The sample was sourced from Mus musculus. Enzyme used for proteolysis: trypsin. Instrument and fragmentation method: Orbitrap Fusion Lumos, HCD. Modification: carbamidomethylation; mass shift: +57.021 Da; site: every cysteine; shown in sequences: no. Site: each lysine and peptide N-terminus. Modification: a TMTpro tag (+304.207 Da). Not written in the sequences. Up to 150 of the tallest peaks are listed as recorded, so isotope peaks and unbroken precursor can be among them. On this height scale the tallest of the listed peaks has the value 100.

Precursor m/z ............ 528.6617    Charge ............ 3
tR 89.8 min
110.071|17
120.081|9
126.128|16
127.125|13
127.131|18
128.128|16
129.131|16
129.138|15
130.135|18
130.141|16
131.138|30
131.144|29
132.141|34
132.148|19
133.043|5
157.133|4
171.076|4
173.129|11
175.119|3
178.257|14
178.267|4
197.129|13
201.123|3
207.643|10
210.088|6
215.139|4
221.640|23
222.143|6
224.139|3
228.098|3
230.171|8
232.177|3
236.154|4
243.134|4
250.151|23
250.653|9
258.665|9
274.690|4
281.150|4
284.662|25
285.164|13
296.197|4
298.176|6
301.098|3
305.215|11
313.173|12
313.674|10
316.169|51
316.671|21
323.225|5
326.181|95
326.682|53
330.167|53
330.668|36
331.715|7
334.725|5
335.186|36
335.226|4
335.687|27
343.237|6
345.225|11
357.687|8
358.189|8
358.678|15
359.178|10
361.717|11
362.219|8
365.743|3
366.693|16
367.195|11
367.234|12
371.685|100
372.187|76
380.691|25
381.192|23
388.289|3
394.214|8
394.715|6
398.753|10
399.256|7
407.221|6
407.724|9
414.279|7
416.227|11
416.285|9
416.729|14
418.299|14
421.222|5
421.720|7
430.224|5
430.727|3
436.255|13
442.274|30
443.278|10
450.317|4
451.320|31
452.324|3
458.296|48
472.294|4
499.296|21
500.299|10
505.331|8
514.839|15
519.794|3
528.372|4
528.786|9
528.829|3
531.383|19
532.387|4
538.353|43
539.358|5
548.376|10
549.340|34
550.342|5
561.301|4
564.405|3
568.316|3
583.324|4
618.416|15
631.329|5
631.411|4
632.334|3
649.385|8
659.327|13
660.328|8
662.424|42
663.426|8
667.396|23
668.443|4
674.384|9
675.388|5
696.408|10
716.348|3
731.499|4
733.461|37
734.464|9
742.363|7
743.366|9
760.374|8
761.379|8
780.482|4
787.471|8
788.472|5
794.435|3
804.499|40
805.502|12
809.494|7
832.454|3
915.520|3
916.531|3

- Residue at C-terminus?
  Lysine, symbol K.

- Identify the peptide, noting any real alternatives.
  MLIAALESK
Estimated probability: 99%

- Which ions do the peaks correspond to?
  * 451.320 = y1
* 538.353 = y2
* 667.396 = y3
* 780.482 = y4
* 436.255 = b1
* 549.340 = b2
* 662.424 = b3
* 733.461 = b4
* 804.499 = b5
* 649.385 = y3-H2O
* 305.215 = tag ion
* 126.128 = reporter ion
* 127.125 = reporter ion
* 127.131 = reporter ion
* 128.128 = reporter ion
* 129.131 = reporter ion
* 129.138 = reporter ion
* 130.135 = reporter ion
* 130.141 = reporter ion
* 131.138 = reporter ion
* 131.144 = reporter ion
* 132.141 = reporter ion
* 132.148 = reporter ion
* 452.324 = y1 M+1
* 539.358 = y2 M+1
* 550.342 = b2 M+1
* 663.426 = b3 M+1
* 734.464 = b4 M+1
* 805.502 = b5 M+1